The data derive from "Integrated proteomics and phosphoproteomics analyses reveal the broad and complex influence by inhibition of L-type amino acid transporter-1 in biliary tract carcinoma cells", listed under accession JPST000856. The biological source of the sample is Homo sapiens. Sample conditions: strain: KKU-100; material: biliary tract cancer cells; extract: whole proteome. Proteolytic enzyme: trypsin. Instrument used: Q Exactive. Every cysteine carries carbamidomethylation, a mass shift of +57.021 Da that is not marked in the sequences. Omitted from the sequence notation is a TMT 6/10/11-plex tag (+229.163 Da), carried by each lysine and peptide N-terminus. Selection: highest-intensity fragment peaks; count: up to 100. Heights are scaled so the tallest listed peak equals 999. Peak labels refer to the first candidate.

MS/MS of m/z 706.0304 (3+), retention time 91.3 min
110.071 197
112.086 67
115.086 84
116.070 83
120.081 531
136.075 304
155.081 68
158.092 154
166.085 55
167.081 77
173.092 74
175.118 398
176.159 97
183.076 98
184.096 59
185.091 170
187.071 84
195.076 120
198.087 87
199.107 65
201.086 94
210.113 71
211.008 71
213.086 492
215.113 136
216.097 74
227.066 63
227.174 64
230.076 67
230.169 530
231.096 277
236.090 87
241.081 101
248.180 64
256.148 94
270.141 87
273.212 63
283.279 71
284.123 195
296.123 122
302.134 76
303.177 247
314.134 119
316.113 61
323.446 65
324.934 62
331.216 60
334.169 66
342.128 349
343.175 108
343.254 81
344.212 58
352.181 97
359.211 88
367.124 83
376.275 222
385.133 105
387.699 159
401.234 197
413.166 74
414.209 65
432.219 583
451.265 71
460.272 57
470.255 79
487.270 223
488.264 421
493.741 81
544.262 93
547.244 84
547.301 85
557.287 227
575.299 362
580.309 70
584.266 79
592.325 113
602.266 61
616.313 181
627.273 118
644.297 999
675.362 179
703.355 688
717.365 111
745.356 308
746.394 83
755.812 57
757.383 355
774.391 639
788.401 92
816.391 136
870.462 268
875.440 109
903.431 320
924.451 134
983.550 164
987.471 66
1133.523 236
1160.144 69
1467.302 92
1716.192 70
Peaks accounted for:
m/z 112.086: imm(R-NH3)
m/z 158.092: y1-NH3
m/z 173.092: internal AE-CO
m/z 175.118: y1
m/z 183.076: internal AE-H2O
m/z 185.091: internal PD-CO
m/z 198.087: internal SQ-H2O
m/z 201.086: internal AE
m/z 213.086: internal PD
m/z 215.113: y2-NH3
m/z 216.097: internal SQ
m/z 227.174: internal LL
m/z 230.169: intact tag
m/z 231.096: internal ET
m/z 284.123: internal AET-H2O
m/z 302.134: internal AET
m/z 303.177: y3
m/z 316.113: internal DEA
m/z 342.128: internal PDE
m/z 344.212: b2
m/z 401.234: b3
m/z 413.166: internal PDEA
m/z 414.209: y4-H2O
m/z 432.219: y4
m/z 460.272: a4
m/z 470.255: b4-H2O
m/z 488.264: b4
m/z 547.244: y5
m/z 547.301: a5
m/z 557.287: b5-H2O
m/z 575.299: b5
m/z 627.273: y6-NH3
m/z 644.297: y6
m/z 675.362: a6
m/z 703.355: b6
m/z 746.394: a7
m/z 757.383: y7
m/z 774.391: b7
m/z 870.462: y8
m/z 875.440: a8
m/z 903.431: b8
m/z 983.550: y9
m/z 1133.523: b10
Proposed sequence: GGGSSQAETELLIPDEAGR
Assignment confidence: very high
Modified residues: only the fixed ones; Error: +2.2 ppm; Bond coverage: 15 of 18; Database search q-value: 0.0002; Protein: Ubiquitin carboxyl-terminal hydrolase 20 (USP20, Q9Y2K6); Location: 301-319; Neutral mass: 2115.069 Da; Residues whose order the peaks leave open: G1-G2, T9-E10, A17-G18
Likely co-fragmented peptide: AADEEAFEDNSEEYIR/3 at m/z 706.32, with y3 451.265, b3 487.270, y4 580.309, b4 616.313, b5 745.356, b6 816.391